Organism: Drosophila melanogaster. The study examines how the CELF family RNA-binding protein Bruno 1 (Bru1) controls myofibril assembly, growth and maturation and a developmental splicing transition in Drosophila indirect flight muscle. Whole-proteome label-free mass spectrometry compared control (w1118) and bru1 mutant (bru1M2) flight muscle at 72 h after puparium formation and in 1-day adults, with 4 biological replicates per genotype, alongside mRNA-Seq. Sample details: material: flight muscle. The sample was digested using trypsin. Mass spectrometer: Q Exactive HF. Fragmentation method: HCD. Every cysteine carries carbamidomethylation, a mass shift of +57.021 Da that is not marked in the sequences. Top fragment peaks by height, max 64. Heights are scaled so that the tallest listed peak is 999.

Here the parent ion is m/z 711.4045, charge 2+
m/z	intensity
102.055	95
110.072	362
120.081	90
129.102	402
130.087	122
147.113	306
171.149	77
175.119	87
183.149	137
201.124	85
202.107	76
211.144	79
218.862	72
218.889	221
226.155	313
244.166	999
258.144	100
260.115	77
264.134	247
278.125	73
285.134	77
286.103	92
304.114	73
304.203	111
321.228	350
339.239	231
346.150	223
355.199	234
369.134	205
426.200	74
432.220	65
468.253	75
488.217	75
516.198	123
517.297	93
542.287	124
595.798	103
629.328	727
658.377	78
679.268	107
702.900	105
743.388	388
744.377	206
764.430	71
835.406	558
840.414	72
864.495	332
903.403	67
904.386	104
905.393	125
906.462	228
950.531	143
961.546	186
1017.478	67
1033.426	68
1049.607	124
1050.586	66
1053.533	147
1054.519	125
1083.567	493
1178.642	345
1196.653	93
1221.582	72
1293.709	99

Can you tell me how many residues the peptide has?
Residue count: 13.

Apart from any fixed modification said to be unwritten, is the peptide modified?
None.

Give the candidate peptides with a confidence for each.
KPLPDNVSVVEPK (prob. 99%)

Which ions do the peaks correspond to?
102.055,imm(E)
129.102,y1-H2O
130.087,y1-NH3
147.113,y1
226.155,b2
244.166,y2
321.228,b3-H2O
339.239,b3
355.199,y3-H2O
426.200,internal PDNV
542.287,y10 2+
658.377,y6
764.430,b7
950.531,b9
1049.607,b10
1083.567,y10
1178.642,b11
1196.653,y11
1293.709,y12